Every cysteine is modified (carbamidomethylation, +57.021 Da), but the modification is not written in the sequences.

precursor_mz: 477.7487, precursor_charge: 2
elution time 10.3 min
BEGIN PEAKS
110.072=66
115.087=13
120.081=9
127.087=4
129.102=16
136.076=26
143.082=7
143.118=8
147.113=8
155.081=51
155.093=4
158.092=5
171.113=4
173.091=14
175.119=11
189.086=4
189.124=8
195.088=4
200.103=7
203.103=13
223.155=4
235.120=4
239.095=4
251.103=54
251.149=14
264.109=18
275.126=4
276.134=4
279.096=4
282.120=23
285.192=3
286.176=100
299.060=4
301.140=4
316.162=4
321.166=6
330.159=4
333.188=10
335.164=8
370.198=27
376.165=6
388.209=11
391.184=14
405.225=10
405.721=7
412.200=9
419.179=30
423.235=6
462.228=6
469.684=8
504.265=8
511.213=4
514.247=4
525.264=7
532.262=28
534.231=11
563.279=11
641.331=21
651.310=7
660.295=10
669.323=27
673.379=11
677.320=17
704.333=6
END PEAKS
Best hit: SGHHIHPGI
Conf.: confident
Close rivals: none found
Mods: none | Error: -0.3 ppm | Share of listed intensity explained: 57% | Bonds covered: 7 of 8 | From protein: Alpha-2-HS-glycoprotein 1 (ahsg1, A0A1S3KKE9) | Residues: 278-286 | Taxon: Salmo salar | Measured neutral mass: 953.483 Da | Peptide ends: one end was not made by the enzyme
Labelled peaks: immonium H = 110.07; int(PG-CO) = 127.09; int(PG) = 155.08; y2-H2O = 171.11; y2 = 189.12; int(GH) = 195.09; int(HI-CO) = 223.16; int(HP) = 235.12; int(HI) = 251.15; b3-H2O = 264.11; int(HH) = 275.13; b3 = 282.12; y3 = 286.18; b6++ = 335.16; int(HHI) = 388.21; a4 = 391.18; y4-H2O = 405.23; y7++ = 405.72; b8++ = 412.20; b4 = 419.18; y4 = 423.24; a5 = 504.27; b5-H2O = 514.25; int(HHIH) = 525.26; b5 = 532.26; b6-H2O = 651.31; b6 = 669.32; y6 = 673.38

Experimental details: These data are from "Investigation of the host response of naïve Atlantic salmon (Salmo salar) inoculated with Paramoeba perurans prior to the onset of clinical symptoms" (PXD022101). The sample material stems from Salmo salar. The sample: material: blood serum. Enzymatic digestion was performed using trypsin. Spectra were recorded on Q Exactive using HCD fragmentation.